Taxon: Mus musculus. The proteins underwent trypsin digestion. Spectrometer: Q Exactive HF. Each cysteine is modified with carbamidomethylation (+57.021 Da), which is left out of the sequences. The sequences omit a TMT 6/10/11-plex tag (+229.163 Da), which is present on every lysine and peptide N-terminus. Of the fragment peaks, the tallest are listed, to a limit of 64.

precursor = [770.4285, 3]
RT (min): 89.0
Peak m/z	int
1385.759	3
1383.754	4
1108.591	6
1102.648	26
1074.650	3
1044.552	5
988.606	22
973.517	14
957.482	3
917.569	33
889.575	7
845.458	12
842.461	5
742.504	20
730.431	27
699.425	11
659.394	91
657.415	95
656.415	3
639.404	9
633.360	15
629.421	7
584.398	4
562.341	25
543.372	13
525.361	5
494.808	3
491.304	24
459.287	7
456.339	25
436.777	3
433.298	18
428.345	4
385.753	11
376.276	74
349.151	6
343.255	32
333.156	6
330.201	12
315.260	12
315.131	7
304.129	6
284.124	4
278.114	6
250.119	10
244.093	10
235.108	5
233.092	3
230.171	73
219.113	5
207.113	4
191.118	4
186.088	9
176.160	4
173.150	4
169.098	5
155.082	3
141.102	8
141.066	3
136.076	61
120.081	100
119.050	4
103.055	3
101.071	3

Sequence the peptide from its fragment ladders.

Since the precursor at m/z 770.4285 has charge 3+, its neutral mass is 2308.264 Da.

Take water plus a proton (19.018) as the start and read the y series from the C-terminus:
y1 376.276: +357.258 = K(+229.16)
y2 491.304: +115.028 = D
y3 562.341: +71.037 = A
y4 659.394: +97.053 = P
y5 730.431: +71.037 = A
y6 845.458: +115.027 = D
y(n) 973.517: +128.059 = a gap that may be Q, or A + G (this step gives no order)
y(n) 1044.552: +71.035 = A
Gap from the last y ion to MH+: 1264.72 = a gap, not read here

b series, reading in from the N-terminus, initial value a proton (1.007):
b1 343.255: +342.248 = L/I with the terminal +229.16
b2 456.339: +113.084 = L/I
b3 543.372: +87.033 = S
b4 657.415: +114.043 = N
b6 917.569: +260.154 = a gap that may be F + L/I (this step gives no order)
b7 988.606: +71.037 = A
b8 1102.648: +114.042 = N

Between the cleavages of b 1102.648 and y 1044.552, by the precursor mass: 163.08 = Y

Combined: LLSN{260.154}ANYA{128.059}DAPADK. These steps give only the mass of each gap. Each L may be isoleucine.

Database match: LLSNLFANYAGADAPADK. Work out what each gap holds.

260.154 Da is LF, whose residues add up to 260.152.
128.059 Da is GA, whose residues add up to 128.059.
The peptide's calculated mass is 2308.247 Da.

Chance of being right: 99%
Peak assignments:
120.081 → imm. F
136.076 → imm. Y
141.102 → internal AP-CO
169.098 → internal AP
186.088 → internal AN
191.118 → internal FA-CO
207.113 → internal YA-CO
219.113 → internal FA
230.171 → whole tag
235.108 → internal YA
244.093 → internal GAD
250.119 → internal NY-CO
278.114 → internal NY
284.124 → internal DAP
315.131 → internal AGAD
315.260 → a1
330.201 → y4^2+
333.156 → internal FAN
343.255 → b1
349.151 → internal ANY
376.276 → y1
428.345 → a2
456.339 → b2
491.304 → y2
525.361 → b3-H2O
543.372 → b3
562.341 → y3
629.421 → a4
639.404 → b4-H2O
657.415 → b4
659.394 → y4
730.431 → y5
845.458 → y6
889.575 → a6
917.569 → b6
973.517 → y8
988.606 → b7
1044.552 → y9
1074.650 → a8
1102.648 → b8